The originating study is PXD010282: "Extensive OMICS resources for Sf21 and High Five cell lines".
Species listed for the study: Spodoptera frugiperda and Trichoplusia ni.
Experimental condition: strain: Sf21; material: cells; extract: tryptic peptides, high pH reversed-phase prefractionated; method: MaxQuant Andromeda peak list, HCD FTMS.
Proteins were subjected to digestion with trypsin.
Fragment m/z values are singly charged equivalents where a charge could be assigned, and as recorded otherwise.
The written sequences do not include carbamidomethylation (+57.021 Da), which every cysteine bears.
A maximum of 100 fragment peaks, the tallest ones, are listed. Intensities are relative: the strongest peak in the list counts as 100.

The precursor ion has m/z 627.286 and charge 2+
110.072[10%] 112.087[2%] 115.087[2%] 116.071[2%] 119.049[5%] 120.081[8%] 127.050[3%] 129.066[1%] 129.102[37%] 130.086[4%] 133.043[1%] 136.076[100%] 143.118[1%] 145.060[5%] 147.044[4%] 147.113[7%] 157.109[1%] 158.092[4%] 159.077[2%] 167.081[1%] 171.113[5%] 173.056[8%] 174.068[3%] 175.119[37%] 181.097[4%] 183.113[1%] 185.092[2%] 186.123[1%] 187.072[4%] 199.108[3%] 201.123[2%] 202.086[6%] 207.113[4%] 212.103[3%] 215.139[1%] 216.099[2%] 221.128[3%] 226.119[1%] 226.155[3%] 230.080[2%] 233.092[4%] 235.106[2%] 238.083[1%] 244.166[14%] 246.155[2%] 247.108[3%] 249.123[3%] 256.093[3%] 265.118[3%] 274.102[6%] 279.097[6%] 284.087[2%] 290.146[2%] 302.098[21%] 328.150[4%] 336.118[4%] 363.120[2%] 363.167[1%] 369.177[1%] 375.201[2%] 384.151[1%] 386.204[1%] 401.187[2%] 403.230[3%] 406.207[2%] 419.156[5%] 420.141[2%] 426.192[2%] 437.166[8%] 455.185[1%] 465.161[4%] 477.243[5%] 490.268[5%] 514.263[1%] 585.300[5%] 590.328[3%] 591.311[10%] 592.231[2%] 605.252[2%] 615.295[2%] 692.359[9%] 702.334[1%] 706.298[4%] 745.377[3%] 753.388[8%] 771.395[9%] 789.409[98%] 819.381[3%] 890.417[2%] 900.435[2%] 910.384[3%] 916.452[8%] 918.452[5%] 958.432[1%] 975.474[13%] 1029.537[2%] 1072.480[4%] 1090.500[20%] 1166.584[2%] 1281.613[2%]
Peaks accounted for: immonium Y = 136.076; y7 = 789.409; y1 = 175.119; int N[+0.9840]GE = 302.098; y10 = 1090.500; y9 = 975.474; y5 = 591.311; y6 = 692.359; y7-H2O = 771.395; a4 = 437.166; int N[+0.9840]G = 173.056; b2 = 279.097; y8 = 918.452; int N[+0.9840]G-CO = 145.060; int PT-CO = 171.113; int PT-H2O = 181.097; b3 = 336.118; y10-H2O = 1072.480; b4 = 465.161; int GE = 187.072; int EPT = 328.150; y1-NH3 = 158.092; int PT = 199.108; y3 = 403.230; y2 = 290.146; int N[+0.9840]GE-H2O = 284.087; int SL = 201.123; immonium R-NH3 = 112.087; int PTTSLD = 615.295; int GE-CO = 159.077; y8-H2O = 900.435; y1-H2O = 157.109; y3-NH3 = 386.204; int SL-H2O = 183.113
Candidate sequences:
1. YN[+0.9840]GEPTTSLDR - confident
Modified residues: deamidation on N2 | Calculated monoisotopic mass: 1252.5572 Da | Share of listed intensity explained: 63% | Bond coverage: 9 of 10 | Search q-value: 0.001 | Neutral mass: 1252.557 Da